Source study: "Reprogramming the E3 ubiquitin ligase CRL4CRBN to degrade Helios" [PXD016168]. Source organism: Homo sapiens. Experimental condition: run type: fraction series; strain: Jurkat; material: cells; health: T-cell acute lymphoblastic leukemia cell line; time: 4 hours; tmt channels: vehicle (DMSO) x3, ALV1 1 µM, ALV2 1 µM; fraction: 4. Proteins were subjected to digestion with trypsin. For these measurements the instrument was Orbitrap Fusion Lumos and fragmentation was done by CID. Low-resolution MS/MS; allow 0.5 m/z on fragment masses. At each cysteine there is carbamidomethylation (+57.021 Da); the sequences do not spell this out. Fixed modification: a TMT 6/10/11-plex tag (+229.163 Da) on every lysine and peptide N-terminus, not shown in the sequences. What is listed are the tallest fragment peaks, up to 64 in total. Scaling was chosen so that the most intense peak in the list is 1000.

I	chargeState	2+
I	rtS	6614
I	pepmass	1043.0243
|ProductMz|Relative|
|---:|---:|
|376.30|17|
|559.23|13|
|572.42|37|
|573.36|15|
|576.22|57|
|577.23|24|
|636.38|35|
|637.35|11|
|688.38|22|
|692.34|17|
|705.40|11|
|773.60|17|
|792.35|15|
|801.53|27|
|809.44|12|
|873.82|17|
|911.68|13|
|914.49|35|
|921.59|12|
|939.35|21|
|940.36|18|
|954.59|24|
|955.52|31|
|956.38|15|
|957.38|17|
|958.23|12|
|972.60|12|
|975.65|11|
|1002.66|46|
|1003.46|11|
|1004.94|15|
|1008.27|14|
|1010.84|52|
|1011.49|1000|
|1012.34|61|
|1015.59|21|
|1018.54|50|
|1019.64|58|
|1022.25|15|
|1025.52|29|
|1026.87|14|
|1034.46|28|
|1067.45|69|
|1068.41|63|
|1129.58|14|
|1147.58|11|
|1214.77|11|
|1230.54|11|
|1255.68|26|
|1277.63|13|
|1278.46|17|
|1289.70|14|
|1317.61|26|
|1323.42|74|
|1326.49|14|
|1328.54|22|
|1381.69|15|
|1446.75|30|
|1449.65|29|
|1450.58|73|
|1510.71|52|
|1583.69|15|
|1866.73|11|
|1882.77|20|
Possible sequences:
1. ACDESFQPLGDIM[Oxidation]K | very likely, 90%
Mods: oxidation on M13 | Theoretical neutral mass: 2084.0324 Da | Bond coverage: 6 of 13 | From protein: GRB10-interacting GYF protein 2 (GIGYF2, Q6Y7W6) | Residues: 572-585 | Precursor neutral mass: 2084.034 Da
Peak annotations:
y1	376.30
y3	636.38
y7	1018.54
b3	576.22
b6	939.35
b7	1067.45
b9	1277.63
b11	1449.65
b10-NH3	1317.61
b3 13C	577.23
y3 13C	637.35